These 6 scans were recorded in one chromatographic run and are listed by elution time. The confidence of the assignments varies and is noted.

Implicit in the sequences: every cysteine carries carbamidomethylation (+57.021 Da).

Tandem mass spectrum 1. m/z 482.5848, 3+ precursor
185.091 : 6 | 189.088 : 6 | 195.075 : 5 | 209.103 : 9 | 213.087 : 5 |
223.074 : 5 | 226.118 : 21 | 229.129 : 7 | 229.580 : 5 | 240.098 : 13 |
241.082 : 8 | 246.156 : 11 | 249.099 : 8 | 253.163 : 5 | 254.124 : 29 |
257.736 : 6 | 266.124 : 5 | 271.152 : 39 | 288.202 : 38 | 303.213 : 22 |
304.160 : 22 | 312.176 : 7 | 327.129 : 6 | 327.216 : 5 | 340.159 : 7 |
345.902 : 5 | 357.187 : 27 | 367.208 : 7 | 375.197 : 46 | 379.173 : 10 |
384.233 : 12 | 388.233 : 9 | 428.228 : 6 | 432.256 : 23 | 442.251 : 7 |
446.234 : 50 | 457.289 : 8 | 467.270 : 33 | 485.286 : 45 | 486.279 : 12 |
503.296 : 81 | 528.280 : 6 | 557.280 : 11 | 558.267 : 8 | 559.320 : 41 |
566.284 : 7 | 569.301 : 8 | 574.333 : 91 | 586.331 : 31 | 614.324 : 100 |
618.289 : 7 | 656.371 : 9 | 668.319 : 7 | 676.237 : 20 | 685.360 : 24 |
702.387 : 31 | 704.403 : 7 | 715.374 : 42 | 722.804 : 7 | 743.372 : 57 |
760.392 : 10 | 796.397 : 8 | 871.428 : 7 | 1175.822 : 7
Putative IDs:
- NRLTEEQAAERK isolated at M+1 - 90%
Formula: C58H101N21O22
Matched intensity: 58%
Cleavages seen: 9 of 11
Fragment ions:
185.091 : 6 ? | 189.088 : 6 ? | 195.075 : 5 ? | 209.103 : 9 ? | 213.087 : 5 ? |
223.074 : 5 ? | 226.118 : 21 ? | 229.129 : 7 ? | 229.580 : 5 ? | 240.098 : 13 ? |
241.082 : 8 ? | 246.156 : 11 ? | 249.099 : 8 ? | 253.163 : 5 ? | 254.124 : 29 b2-NH3 |
257.736 : 6 ? | 266.124 : 5 ? | 271.152 : 39 b2 | 288.202 : 38 ? | 303.213 : 22 y2 |
304.160 : 22 ? | 312.176 : 7 ? | 327.129 : 6 ? | 327.216 : 5 ? | 340.159 : 7 ? |
345.902 : 5 ? | 357.187 : 27 int. AER | 367.208 : 7 b3-NH3 | 375.197 : 46 ? | 379.173 : 10 ? |
384.233 : 12 b3 | 388.233 : 9 ? | 428.228 : 6 int. AAER | 432.256 : 23 y3 | 442.251 : 7 ? |
446.234 : 50 ? | 457.289 : 8 a4 | 467.270 : 33 b4-H2O | 485.286 : 45 b4 | 486.279 : 12 ? |
503.296 : 81 y4 | 528.280 : 6 ? | 557.280 : 11 ? | 558.267 : 8 ? | 559.320 : 41 ? |
566.284 : 7 ? | 569.301 : 8 ? | 574.333 : 91 y5 | 586.331 : 31 a5 | 614.324 : 100 b5 |
618.289 : 7 ? | 656.371 : 9 ? | 668.319 : 7 ? | 676.237 : 20 ? | 685.360 : 24 y6-NH3 |
702.387 : 31 y6 | 704.403 : 7 ? | 715.374 : 42 a6 | 722.804 : 7 ? | 743.372 : 57 b6 |
760.392 : 10 ? | 796.397 : 8 ? | 871.428 : 7 b7 | 1175.822 : 7 ?

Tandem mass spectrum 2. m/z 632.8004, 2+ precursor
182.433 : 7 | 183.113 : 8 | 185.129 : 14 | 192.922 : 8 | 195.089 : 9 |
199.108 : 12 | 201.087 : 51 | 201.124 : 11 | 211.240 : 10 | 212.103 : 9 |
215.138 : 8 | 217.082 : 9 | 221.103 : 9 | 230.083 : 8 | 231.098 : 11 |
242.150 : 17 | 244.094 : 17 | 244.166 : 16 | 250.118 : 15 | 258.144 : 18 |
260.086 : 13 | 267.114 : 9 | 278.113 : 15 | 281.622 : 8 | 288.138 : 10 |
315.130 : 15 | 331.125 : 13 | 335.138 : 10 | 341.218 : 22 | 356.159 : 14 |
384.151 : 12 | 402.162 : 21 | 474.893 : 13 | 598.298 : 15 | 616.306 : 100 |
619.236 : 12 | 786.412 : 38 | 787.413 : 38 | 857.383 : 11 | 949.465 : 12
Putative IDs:
- AENYGIPTQDR isolated at M+1 - 75%
Fragment ions:
182.433 : 7 ? | 183.113 : 8 ? | 185.129 : 14 ? | 192.922 : 8 ? | 195.089 : 9 ? |
199.108 : 12 ? | 201.087 : 51 b2 | 201.124 : 11 ? | 211.240 : 10 ? | 212.103 : 9 ? |
215.138 : 8 ? | 217.082 : 9 ? | 221.103 : 9 ? | 230.083 : 8 ? | 231.098 : 11 ? |
242.150 : 17 ? | 244.094 : 17 ? | 244.166 : 16 ? | 250.118 : 15 ? | 258.144 : 18 ? |
260.086 : 13 ? | 267.114 : 9 ? | 278.113 : 15 ? | 281.622 : 8 ? | 288.138 : 10 ? |
315.130 : 15 b3 | 331.125 : 13 ? | 335.138 : 10 ? | 341.218 : 22 ? | 356.159 : 14 ? |
384.151 : 12 ? | 402.162 : 21 ? | 474.893 : 13 ? | 598.298 : 15 y5-H2O | 616.306 : 100 y5 |
619.236 : 12 ? | 786.412 : 38 y7 | 787.413 : 38 y7 isotope | 857.383 : 11 ? | 949.465 : 12 ?

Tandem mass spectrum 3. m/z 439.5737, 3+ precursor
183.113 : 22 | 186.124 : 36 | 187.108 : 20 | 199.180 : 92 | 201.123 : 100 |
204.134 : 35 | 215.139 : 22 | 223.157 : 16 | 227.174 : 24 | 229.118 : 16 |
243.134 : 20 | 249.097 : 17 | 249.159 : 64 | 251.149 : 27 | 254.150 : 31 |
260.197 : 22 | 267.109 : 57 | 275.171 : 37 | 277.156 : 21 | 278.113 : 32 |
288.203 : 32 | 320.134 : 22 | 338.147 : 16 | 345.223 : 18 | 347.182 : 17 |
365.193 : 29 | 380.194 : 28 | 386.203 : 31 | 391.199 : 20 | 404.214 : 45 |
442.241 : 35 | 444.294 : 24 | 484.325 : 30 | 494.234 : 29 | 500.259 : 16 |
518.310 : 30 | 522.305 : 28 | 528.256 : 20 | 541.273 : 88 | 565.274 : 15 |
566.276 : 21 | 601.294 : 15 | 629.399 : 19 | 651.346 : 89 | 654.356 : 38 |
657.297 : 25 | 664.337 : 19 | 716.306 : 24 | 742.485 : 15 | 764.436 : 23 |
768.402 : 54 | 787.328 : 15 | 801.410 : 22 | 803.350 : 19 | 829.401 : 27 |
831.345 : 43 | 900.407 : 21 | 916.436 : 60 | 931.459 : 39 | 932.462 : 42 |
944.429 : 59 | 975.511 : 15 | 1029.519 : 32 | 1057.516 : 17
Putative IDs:
- ASLLYNLHEAGK isolated at M+1 - 99%
Formula: C59H94N16O18
Matched intensity: 32%
Cleavages seen: 7 of 11
Fragment ions:
183.113 : 22 ? | 186.124 : 36 y2-H2O | 187.108 : 20 y2-NH3 | 199.180 : 92 ? | 201.123 : 100 ? |
204.134 : 35 y2 | 215.139 : 22 ? | 223.157 : 16 ? | 227.174 : 24 ? | 229.118 : 16 ? |
243.134 : 20 ? | 249.097 : 17 ? | 249.159 : 64 ? | 251.149 : 27 ? | 254.150 : 31 b3-H2O |
260.197 : 22 ? | 267.109 : 57 ? | 275.171 : 37 y3 | 277.156 : 21 ? | 278.113 : 32 ? |
288.203 : 32 ? | 320.134 : 22 int. HEA-H2O | 338.147 : 16 int. HEA | 345.223 : 18 ? | 347.182 : 17 ? |
365.193 : 29 int. NLH | 380.194 : 28 int. LHE | 386.203 : 31 y4-H2O | 391.199 : 20 int. LYN | 404.214 : 45 y4 |
442.241 : 35 ? | 444.294 : 24 ? | 484.325 : 30 ? | 494.234 : 29 int. NLHE | 500.259 : 16 ? |
518.310 : 30 ? | 522.305 : 28 ? | 528.256 : 20 int. YNLH | 541.273 : 88 y5 | 565.274 : 15 ? |
566.276 : 21 ? | 601.294 : 15 ? | 629.399 : 19 ? | 651.346 : 89 ? | 654.356 : 38 y6 |
657.297 : 25 ? | 664.337 : 19 ? | 716.306 : 24 ? | 742.485 : 15 ? | 764.436 : 23 ? |
768.402 : 54 y7 | 787.328 : 15 ? | 801.410 : 22 ? | 803.350 : 19 ? | 829.401 : 27 ? |
831.345 : 43 ? | 900.407 : 21 ? | 916.436 : 60 ? | 931.459 : 39 y8 | 932.462 : 42 y8 isotope |
944.429 : 59 ? | 975.511 : 15 ? | 1029.519 : 32 ? | 1057.516 : 17 ?

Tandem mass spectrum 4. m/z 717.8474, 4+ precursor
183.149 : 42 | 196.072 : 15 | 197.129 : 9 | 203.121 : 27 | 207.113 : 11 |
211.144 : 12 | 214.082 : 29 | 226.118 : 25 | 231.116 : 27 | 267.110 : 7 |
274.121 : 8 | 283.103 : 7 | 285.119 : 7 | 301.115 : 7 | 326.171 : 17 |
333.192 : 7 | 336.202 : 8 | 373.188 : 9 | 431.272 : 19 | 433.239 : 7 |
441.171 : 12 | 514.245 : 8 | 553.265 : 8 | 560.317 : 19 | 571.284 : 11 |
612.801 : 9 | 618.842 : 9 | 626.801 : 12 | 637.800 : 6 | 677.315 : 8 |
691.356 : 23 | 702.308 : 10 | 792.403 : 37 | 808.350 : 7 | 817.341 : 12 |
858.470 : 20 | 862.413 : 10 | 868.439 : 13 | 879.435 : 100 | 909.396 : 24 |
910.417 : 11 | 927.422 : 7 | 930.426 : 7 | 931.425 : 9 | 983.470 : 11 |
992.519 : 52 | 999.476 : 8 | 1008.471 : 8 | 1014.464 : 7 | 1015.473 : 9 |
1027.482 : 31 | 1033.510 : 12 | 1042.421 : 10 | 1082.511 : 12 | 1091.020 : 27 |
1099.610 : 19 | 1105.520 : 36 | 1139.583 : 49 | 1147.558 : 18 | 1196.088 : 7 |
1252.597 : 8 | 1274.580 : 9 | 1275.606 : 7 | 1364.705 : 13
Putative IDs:
- GSSSGTPLDTNDRTNPQFLSTMEQKR isolated at M+1 - 99%
Formula: C117H191N37O45S
Matched intensity: 54%
Cleavages seen: 13 of 25
Fragment ions:
183.149 : 42 int. PL-CO | 196.072 : 15 ? | 197.129 : 9 ? | 203.121 : 27 ? | 207.113 : 11 ? |
211.144 : 12 int. PL | 214.082 : 29 b3-H2O | 226.118 : 25 int. PQ | 231.116 : 27 ? | 267.110 : 7 ? |
274.121 : 8 ? | 283.103 : 7 ? | 285.119 : 7 ? | 301.115 : 7 b4-H2O | 326.171 : 17 int. PLD |
333.192 : 7 ? | 336.202 : 8 ? | 373.188 : 9 int. PQF | 431.272 : 19 y3 | 433.239 : 7 ? |
441.171 : 12 ? | 514.245 : 8 ? | 553.265 : 8 ? | 560.317 : 19 y4 | 571.284 : 11 ? |
612.801 : 9 ? | 618.842 : 9 ? | 626.801 : 12 ? | 637.800 : 6 ? | 677.315 : 8 ? |
691.356 : 23 y5 | 702.308 : 10 ? | 792.403 : 37 y6 | 808.350 : 7 ? | 817.341 : 12 ? |
858.470 : 20 ? | 862.413 : 10 y7-NH3 | 868.439 : 13 y14 2+ | 879.435 : 100 y7 | 909.396 : 24 ? |
910.417 : 11 ? | 927.422 : 7 ? | 930.426 : 7 ? | 931.425 : 9 ? | 983.470 : 11 ? |
992.519 : 52 y8 | 999.476 : 8 ? | 1008.471 : 8 ? | 1014.464 : 7 ? | 1015.473 : 9 ? |
1027.482 : 31 ? | 1033.510 : 12 y17 2+ | 1042.421 : 10 ? | 1082.511 : 12 y18-NH3 2+ | 1091.020 : 27 y18 2+ |
1099.610 : 19 ? | 1105.520 : 36 ? | 1139.583 : 49 y9 | 1147.558 : 18 y19 2+ | 1196.088 : 7 y20 2+ |
1252.597 : 8 ? | 1274.580 : 9 b24-NH3 2+ | 1275.606 : 7 ? | 1364.705 : 13 y11

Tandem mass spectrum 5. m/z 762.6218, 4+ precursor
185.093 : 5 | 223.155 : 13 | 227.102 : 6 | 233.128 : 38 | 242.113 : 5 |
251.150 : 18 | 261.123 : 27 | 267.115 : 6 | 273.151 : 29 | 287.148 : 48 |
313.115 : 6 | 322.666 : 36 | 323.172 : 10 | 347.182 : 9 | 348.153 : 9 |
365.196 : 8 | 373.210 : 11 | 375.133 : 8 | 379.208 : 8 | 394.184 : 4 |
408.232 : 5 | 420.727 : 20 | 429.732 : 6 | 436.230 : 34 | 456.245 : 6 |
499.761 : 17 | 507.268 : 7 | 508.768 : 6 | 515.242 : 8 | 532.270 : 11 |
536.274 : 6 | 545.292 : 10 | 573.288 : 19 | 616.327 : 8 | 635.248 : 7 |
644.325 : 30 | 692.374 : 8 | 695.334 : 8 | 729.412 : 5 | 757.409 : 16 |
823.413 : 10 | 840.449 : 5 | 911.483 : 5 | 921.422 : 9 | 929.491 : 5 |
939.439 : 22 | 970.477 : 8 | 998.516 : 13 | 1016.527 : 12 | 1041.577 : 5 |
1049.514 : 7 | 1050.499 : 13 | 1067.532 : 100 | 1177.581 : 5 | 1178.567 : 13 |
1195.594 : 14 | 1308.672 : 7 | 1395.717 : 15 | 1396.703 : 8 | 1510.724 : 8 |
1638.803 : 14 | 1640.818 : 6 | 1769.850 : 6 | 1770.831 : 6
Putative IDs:
- HLNAHAITASPYMGADSLQPFMRYPEK isolated at M+2 - 99%
Formula: C136H205N37O39S2
Matched intensity: 85%
Cleavages seen: 21 of 26
Fragment ions:
185.093 : 5 int. SP | 223.155 : 13 a2 | 227.102 : 6 int. PE | 233.128 : 38 int. PY-CO | 242.113 : 5 ? |
251.150 : 18 b2 | 261.123 : 27 int. PY | 267.115 : 6 ? | 273.151 : 29 ? | 287.148 : 48 b5 2+ |
313.115 : 6 ? | 322.666 : 36 b6 2+ | 323.172 : 10 ? | 347.182 : 9 b3-H2O | 348.153 : 9 int. SPY |
365.196 : 8 b3 | 373.210 : 11 y3 | 375.133 : 8 int. MGAD | 379.208 : 8 b7 2+ | 394.184 : 4 int. NAHA |
408.232 : 5 ? | 420.727 : 20 b8-H2O 2+ | 429.732 : 6 b8 2+ | 436.230 : 34 b4 | 456.245 : 6 b9-H2O 2+ |
499.761 : 17 b10-H2O 2+ | 507.268 : 7 ? | 508.768 : 6 b10 2+ | 515.242 : 8 ? | 532.270 : 11 int. PFMR |
536.274 : 6 y4 | 545.292 : 10 a5 | 573.288 : 19 b5 | 616.327 : 8 a6 | 635.248 : 7 int. PYMGAD |
644.325 : 30 b6 | 692.374 : 8 y5 | 695.334 : 8 b13-H2O 2+ | 729.412 : 5 a7 | 757.409 : 16 b7 |
823.413 : 10 y6 | 840.449 : 5 b8-H2O | 911.483 : 5 b9-H2O | 921.422 : 9 ? | 929.491 : 5 b9 |
939.439 : 22 ? | 970.477 : 8 y7 | 998.516 : 13 b10-H2O | 1016.527 : 12 b10 | 1041.577 : 5 ? |
1049.514 : 7 y8-H2O | 1050.499 : 13 y8-NH3 | 1067.532 : 100 y8 | 1177.581 : 5 y9-H2O | 1178.567 : 13 y9-NH3 |
1195.594 : 14 y9 | 1308.672 : 7 y10 | 1395.717 : 15 y11 | 1396.703 : 8 ? | 1510.724 : 8 y12 |
1638.803 : 14 y14 | 1640.818 : 6 ? | 1769.850 : 6 y15 | 1770.831 : 6 ?

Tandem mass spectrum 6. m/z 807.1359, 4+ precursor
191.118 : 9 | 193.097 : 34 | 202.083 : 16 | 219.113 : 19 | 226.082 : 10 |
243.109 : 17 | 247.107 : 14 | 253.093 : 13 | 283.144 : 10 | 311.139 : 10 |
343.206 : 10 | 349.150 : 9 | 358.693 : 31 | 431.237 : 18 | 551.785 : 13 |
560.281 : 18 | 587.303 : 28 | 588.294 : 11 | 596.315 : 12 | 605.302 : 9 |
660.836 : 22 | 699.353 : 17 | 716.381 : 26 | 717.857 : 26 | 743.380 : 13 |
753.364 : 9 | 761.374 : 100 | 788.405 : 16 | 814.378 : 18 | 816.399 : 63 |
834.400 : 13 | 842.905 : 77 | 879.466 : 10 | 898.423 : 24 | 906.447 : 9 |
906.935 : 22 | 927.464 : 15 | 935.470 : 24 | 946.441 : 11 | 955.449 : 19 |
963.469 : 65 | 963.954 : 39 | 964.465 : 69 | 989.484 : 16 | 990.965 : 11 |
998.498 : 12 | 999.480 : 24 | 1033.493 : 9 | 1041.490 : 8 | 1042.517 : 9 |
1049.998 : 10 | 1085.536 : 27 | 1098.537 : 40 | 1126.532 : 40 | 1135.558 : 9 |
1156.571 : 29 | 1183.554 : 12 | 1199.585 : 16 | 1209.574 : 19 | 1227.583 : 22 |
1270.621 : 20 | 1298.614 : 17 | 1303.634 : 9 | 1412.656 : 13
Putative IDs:
- GYGGPRVEFYTANQYSNFASAIDRENAAR isolated at M+1 - 99%
Formula: C141H206N42O46
Matched intensity: 88%
Cleavages seen: 16 of 28
Fragment ions:
191.118 : 9 int. FA-CO | 193.097 : 34 a2 | 202.083 : 16 int. SN | 219.113 : 19 int. FA | 226.082 : 10 ? |
243.109 : 17 int. NQ | 247.107 : 14 ? | 253.093 : 13 ? | 283.144 : 10 int. FY-CO | 311.139 : 10 int. FY |
343.206 : 10 ? | 349.150 : 9 int. SNF | 358.693 : 31 y6 2+ | 431.237 : 18 y4 | 551.785 : 13 y10 2+ |
560.281 : 18 y5 | 587.303 : 28 y11 2+ | 588.294 : 11 b6 | 596.315 : 12 ? | 605.302 : 9 ? |
660.836 : 22 y12 2+ | 699.353 : 17 y6-NH3 | 716.381 : 26 y6 | 717.857 : 26 y13 2+ | 743.380 : 13 ? |
753.364 : 9 ? | 761.374 : 100 y14 2+ | 788.405 : 16 a8 | 814.378 : 18 y7-NH3 | 816.399 : 63 b8 |
834.400 : 13 y15-NH3 2+ | 842.905 : 77 y15 2+ | 879.466 : 10 ? | 898.423 : 24 y16-NH3 2+ | 906.447 : 9 ? |
906.935 : 22 y16 2+ | 927.464 : 15 y8-NH3 | 935.470 : 24 a9 | 946.441 : 11 b9-NH3 | 955.449 : 19 y17-NH3 2+ |
963.469 : 65 b9 | 963.954 : 39 y17 2+ | 964.465 : 69 b9 isotope | 989.484 : 16 ? | 990.965 : 11 y18-NH3 2+ |
998.498 : 12 y9-NH3 | 999.480 : 24 y18 2+ | 1033.493 : 9 ? | 1041.490 : 8 y19-NH3 2+ | 1042.517 : 9 ? |
1049.998 : 10 y19 2+ | 1085.536 : 27 y10-NH3 | 1098.537 : 40 a10 | 1126.532 : 40 b10 | 1135.558 : 9 ? |
1156.571 : 29 y11-NH3 | 1183.554 : 12 ? | 1199.585 : 16 a11 | 1209.574 : 19 b11-H2O | 1227.583 : 22 b11 |
1270.621 : 20 a12 | 1298.614 : 17 b12 | 1303.634 : 9 y12-NH3 | 1412.656 : 13 b13

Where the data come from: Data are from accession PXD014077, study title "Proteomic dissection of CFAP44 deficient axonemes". Sample: Leishmania mexicana MHOM/GT/2001/U1103. Sample details: strain: MHOM/GT/2001/U1103 Cas9 T7; material: flagellar skeletons (axonemes) of promastigotes; genotype: parental (Cas9 T7); extract: detergent- and salt-insoluble flagellar skeleton fraction. The proteins were cleaved with trypsin. The peptide ions were fragmented by HCD; the mass spectrometer was Q Exactive.